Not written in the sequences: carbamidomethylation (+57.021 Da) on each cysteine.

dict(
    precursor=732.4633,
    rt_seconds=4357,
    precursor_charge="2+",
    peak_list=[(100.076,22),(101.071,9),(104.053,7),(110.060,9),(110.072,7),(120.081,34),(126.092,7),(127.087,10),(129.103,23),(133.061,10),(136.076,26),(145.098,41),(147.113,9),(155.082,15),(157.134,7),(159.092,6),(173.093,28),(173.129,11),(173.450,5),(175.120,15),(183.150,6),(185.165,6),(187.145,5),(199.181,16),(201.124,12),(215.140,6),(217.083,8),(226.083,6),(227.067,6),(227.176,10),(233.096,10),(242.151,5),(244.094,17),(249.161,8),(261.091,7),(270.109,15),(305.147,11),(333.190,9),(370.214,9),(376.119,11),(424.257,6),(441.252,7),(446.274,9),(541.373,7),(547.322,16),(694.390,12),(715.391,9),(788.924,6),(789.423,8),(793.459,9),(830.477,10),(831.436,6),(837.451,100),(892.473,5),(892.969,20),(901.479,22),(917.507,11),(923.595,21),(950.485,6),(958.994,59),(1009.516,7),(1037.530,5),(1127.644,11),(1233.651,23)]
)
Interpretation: TVLAGVPTALPALIK [good]
Modified residues: none
Elemental formula: C69H122N16O18
Monoisotopic mass: 1462.9123 Da
Mass error: -0.2 ppm
Intensity explained: 10%
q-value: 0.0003
Measured neutral mass: 1462.912 Da
Marked peaks: 129.103 (y1-H2O); 147.113 (y1); 173.129 (a2); 201.124 (b2); 424.257 (b5-H2O); 541.373 (y5); 923.595 (y9)

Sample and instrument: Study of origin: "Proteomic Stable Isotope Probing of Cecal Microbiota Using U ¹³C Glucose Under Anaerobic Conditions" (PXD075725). Conditions of this sample: organism: mouse cecal microbiota; treatment: 100% U-13C glucose labelling; medium: deoxygenated M9 medium with 0.3 g/L sodium thioglycolate; setting: anaerobic incubation. enzyme=trypsin. Instrument = Orbitrap Fusion Lumos; fragmentation = HCD.